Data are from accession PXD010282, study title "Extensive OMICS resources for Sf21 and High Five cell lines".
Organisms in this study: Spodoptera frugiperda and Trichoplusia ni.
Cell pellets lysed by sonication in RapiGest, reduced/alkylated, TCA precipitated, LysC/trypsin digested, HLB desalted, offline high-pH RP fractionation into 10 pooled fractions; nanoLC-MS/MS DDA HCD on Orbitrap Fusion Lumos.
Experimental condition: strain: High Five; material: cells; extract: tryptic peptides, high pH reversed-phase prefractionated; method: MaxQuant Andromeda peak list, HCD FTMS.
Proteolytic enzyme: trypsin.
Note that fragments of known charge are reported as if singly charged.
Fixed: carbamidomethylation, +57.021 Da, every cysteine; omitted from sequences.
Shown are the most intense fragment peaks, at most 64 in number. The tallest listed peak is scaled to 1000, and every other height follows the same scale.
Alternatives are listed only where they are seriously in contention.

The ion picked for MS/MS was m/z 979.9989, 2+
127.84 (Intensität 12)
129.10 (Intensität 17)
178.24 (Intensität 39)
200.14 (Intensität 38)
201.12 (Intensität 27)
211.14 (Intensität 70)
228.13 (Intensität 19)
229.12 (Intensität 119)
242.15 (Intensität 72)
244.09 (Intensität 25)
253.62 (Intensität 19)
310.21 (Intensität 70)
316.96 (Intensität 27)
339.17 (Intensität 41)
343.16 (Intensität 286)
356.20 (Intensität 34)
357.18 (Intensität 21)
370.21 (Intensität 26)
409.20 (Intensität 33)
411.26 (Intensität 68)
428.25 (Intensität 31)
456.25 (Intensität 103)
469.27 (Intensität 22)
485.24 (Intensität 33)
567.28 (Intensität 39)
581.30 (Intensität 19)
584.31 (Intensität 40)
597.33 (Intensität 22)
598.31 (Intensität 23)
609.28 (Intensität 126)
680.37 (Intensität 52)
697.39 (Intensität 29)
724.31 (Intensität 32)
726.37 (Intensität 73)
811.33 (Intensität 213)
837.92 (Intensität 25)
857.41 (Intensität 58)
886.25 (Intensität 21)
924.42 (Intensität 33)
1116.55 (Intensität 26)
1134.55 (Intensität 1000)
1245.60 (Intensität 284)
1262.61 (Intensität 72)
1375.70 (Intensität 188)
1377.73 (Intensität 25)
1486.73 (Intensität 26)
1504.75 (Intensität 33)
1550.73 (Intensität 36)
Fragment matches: 409.20 (y3 +MMK); 609.28 (y5 +AE); 724.31 (y6 +D); 811.33 (y7 +S); 924.42 (y8 +I); 1134.55 (y10 +PL); 1262.61 (y11 +Q); 1375.70 (y12 +L); 229.12 (b2 +VE); 343.16 (b3 +N); 456.25 (b4 +L); 584.31 (b5 +Q); 697.39 (b6 +L); 129.10 (y1-H2O); 1116.55 (y10-H2O); 1245.60 (y11-NH3); 1486.73 (y13-NH3); 567.28 (b5-NH3); 680.37 (b6-NH3); 201.12 (a2); 428.25 (a4); 200.14 (internal-NL-CO); 211.14 (internal-PL); 228.13 (internal-NL); 242.15 (internal-LQ); 244.09 (internal-EN); 339.17 (internal-ENL-H2O); 356.20 (internal-NLQ); 357.18 (internal-ENL); 370.21 (internal-QLQ); 411.26 (internal-PLIS); 485.24 (internal-ENLQ)
Leading candidate: VENLQLQPLISDAEMMK, probability 99%
Calculated mass: 1957.9853 Da; Precursor error: -1.0 ppm; Intensity explained: 86%; Bonds covered: 11 of 16